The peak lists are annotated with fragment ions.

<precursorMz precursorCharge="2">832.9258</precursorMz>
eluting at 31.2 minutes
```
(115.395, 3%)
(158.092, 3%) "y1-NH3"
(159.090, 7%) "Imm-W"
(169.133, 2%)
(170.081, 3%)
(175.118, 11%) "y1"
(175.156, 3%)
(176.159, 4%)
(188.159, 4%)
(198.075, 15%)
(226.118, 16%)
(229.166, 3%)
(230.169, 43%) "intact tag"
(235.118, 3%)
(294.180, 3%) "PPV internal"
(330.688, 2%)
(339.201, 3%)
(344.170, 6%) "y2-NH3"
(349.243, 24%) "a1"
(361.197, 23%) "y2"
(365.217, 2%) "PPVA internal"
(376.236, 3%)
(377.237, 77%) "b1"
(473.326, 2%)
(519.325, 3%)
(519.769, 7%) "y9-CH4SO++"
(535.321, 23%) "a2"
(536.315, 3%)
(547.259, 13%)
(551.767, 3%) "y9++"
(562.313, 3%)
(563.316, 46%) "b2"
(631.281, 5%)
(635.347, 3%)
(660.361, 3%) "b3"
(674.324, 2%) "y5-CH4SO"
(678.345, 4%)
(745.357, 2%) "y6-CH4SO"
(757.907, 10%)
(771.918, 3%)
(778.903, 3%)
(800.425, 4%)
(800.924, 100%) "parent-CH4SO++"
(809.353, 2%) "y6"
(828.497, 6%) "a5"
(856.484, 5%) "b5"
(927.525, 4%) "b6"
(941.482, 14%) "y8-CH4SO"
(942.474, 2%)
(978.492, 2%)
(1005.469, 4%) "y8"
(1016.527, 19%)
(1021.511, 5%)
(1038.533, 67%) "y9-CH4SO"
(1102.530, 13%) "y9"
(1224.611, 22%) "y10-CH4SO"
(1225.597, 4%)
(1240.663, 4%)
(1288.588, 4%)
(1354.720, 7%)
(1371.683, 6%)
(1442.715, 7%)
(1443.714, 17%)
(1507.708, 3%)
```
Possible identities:
1. (+229.16)-FWPPVATM(+15.99)EWR	0.99
Mass error: -0.8 ppm
Share of listed intensity explained: 72%
Cleavages seen: 7 of 10
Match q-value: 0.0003
Measured neutral mass: 1663.837 Da

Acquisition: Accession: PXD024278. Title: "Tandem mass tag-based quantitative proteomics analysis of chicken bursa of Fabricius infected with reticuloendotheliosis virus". Derived from Gallus gallus. Sample conditions: strain: specific-pathogen-free chicken; material: bursa of Fabricius; fraction: 5. The proteins had been digested by trypsin. Fragmentation by HCD; spectra measured on Q Exactive Plus.